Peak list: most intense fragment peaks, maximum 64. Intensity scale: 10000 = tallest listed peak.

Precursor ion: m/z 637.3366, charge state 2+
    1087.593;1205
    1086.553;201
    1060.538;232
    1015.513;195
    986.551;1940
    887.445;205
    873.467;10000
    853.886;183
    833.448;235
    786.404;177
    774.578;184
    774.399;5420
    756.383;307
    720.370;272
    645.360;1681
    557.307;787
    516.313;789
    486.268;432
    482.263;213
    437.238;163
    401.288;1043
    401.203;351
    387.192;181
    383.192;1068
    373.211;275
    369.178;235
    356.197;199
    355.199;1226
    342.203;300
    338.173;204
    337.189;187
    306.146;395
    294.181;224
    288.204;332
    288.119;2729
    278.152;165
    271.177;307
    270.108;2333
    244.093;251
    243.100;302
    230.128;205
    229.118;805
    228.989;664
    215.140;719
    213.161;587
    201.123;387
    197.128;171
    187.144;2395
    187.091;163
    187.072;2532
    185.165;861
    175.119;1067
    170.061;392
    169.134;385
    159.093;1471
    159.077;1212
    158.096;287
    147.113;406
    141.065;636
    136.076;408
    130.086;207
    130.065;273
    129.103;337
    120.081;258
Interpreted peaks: 175.12 (y1 +R); 288.20 (y2 +I); 401.29 (y3 +I); 516.31 (y4 +D); 645.36 (y5 +E); 774.40 (y6 +E); 873.47 (y7 +V); 437.24 (y7 2+); 986.55 (y8 +I); 1087.59 (y9 +T); 187.07 (b2 +GE); 288.12 (b3 +T); 401.20 (b4 +I); 271.18 (y2-NH3); 756.38 (y6-H2O); 270.11 (b3-H2O); 383.19 (b4-H2O); 482.26 (b5-H2O); 159.08 (a2); 373.21 (a4); 185.17 (internal-IV-CO); 187.14 (internal-TI-CO); 197.13 (internal-TI-H2O); 201.12 (internal-VE-CO); 213.16 (internal-IV); 215.14 (internal-TI); 229.12 (internal-VE); 342.20 (internal-IVE)
Match: GETIVEEDIIR
Assignment confidence: high
PTMs: none
Formula: C54H92N14O21
Monoisotopic mass: 1272.6561 Da
Error: +2.0 ppm
Intensity explained: 76%
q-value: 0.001

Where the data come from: Sample details: organism: Metallosphaera javensis and Candidatus Micrarchaeota ARM-1; material: whole cells; treatment: co-culture with symbiont ARM-1. Proteins were subjected to digestion with trypsin. Data were collected with HCD fragmentation on Orbitrap Exploris 480.